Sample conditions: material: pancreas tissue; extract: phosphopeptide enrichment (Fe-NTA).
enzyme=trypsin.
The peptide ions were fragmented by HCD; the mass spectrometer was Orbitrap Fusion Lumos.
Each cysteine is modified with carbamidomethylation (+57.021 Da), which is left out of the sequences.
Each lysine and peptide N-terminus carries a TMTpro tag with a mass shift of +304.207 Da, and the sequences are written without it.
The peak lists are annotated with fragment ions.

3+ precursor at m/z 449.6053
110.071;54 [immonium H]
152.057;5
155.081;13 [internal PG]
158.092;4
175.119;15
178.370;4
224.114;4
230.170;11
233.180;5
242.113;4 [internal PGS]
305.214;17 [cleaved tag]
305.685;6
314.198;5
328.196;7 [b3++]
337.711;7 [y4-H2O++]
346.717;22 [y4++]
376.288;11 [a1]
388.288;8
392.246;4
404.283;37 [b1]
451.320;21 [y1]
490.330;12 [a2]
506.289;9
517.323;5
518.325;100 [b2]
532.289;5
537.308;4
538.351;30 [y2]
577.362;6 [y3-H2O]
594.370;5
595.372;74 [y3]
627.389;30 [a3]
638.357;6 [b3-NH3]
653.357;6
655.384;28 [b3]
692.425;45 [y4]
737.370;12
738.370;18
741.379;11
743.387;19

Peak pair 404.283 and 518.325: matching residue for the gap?
The two peaks differ by 114.042; this matches asparagine (N), residue mass 114.043.

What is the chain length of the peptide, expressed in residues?
The peptide has 7 residues.

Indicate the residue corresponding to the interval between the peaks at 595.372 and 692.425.
The match is proline (P): gap 97.053, residue mass 97.053.

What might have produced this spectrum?
1) VNHPGSK (near certain, 99%)

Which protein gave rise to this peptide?
Nucleobindin-2 (Nucb2, P81117), residues 220 to 226.

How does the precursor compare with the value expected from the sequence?
Theoretical m/z = 449.6061, thus error = -1.7 ppm.